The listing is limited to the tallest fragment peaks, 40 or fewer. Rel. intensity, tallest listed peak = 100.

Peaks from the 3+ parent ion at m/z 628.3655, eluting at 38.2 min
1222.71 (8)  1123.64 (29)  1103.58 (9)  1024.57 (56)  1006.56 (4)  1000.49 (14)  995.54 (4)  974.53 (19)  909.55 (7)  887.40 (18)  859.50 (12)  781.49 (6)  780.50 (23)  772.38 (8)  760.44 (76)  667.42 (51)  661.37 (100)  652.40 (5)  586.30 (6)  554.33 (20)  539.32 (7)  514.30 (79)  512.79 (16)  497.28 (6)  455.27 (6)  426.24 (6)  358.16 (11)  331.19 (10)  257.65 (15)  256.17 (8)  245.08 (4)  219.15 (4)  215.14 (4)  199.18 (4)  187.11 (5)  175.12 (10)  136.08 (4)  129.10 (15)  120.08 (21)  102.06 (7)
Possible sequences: {"KPGTAVIIEDVVFPIER": "99%"}
Calculated mass: 1882.0564 Da; Precursor error: +9.7 ppm; Explained intensity: 85%; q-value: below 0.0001; Neutral mass: 1882.075 Da
Peak assignments:
175.12,y1
514.30,y4
257.65,y4^2
661.37,y5
331.19,y5^2
760.44,y6
859.50,y7
974.53,y8
1103.58,y9
455.27,b5
554.33,b6
667.42,b7
780.50,b8
909.55,b9
1024.57,b10
512.79,b10^2
1123.64,b11
1222.71,b12
497.28,y4-17
1006.56,b10-18
245.08,int ED
358.16,int IED
426.24,int PGTAV
539.32,int PGTAVI
102.06,imm. E
120.08,imm. F

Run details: Conditions of this sample: material: cells; genotype: wild type; treatment: electron donor: methanol; dose: 20 mM; medium: sulfate basal medium with cobalt and vitamin B12; time: mid-exponential phase. Proteins were digested with trypsin. The instrument was Orbitrap Exploris 480, and the fragmentation method was HCD.